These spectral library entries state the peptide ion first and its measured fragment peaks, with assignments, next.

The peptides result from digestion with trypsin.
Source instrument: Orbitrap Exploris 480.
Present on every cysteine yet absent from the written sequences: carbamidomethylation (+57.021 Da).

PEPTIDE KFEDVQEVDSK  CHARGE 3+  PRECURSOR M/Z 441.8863
(110.071, 53)
(120.081, 41) <Imm-F>
(129.102, 44) <y1-H2O>
(130.086, 12) <y1-NH3>
(136.076, 16)
(147.113, 23) <y1>
(175.119, 15)
(199.181, 29)
(209.103, 8)
(234.145, 19) <y2>
(267.117, 14)
(270.157, 13)
(270.658, 17)
(301.130, 9)
(311.145, 8)
(327.669, 19)
(328.171, 23)
(377.218, 19) <a3>
(402.246, 17)
(448.240, 8) <y4>
(495.231, 9)
(520.240, 26) <b4>
(532.224, 8)
(532.309, 10)
(539.305, 28)
(540.307, 43)
(577.282, 12) <y5>
(598.428, 10)
(619.310, 10) <b5>
(627.295, 11)
(637.321, 9)
(645.306, 13)
(654.331, 33)
(655.334, 86)
(688.314, 14) <y6-NH3>
(695.178, 13)
(768.418, 100)
(782.210, 10)
(817.391, 13)
(881.503, 46)
Probability: 99%